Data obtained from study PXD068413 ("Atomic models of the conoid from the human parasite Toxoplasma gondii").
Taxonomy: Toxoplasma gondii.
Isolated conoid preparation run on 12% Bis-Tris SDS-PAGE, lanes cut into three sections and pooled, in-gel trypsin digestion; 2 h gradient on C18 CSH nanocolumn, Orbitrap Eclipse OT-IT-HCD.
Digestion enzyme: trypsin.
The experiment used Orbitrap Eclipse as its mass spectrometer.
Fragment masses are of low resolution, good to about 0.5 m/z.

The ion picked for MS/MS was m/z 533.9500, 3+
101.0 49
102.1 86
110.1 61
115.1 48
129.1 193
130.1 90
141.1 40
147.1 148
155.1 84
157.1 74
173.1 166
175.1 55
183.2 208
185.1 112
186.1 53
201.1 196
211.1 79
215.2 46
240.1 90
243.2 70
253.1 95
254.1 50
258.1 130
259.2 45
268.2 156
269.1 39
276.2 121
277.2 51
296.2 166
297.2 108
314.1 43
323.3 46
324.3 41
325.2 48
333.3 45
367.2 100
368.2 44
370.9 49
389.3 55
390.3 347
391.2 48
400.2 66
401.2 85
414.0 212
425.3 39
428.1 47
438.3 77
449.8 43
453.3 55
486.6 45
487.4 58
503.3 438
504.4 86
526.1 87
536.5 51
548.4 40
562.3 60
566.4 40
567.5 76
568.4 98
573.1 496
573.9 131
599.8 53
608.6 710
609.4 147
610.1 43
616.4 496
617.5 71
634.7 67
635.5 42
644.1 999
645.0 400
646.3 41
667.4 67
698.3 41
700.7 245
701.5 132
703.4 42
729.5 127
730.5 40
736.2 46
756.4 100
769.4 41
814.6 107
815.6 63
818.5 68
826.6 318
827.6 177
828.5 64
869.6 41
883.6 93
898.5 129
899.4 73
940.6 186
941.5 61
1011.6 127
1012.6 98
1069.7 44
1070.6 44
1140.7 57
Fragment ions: 147.1 y1 +K, 276.2 y2 +E, 389.3 y3 +I, 703.4 y6 +NAE, 573.1 y10++, 608.6 y11++ +A, 644.1 y12++ +A, 700.7 y13++ +I, 201.1 b2 +EA, 314.1 b3 +I, 1011.6 b10, 129.1 y1-H2O, 258.1 y2-H2O, 183.2 b2-H2O, 296.2 b3-H2O, 367.2 b4-H2O, 438.3 b5-H2O, 102.1 a1, 173.1 a2, 1012.6 b10 M+1
Call: EAIAAGDRLNAEIEK, confident
PTMs: none
Chemical formula: C67H114N20O25
Monoisotopic mass: 1598.8264 Da
Error: +1.1 ppm
Matched intensity: 37%
Backbone bonds with an ion: 9 of 14
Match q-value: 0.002
Source protein: Uncharacterized protein (TGME49_239300, S8GG84)
Protein's organism: Toxoplasma gondii
Order not fixed by the main ion series: E1-A2, G6-L9, A11-E12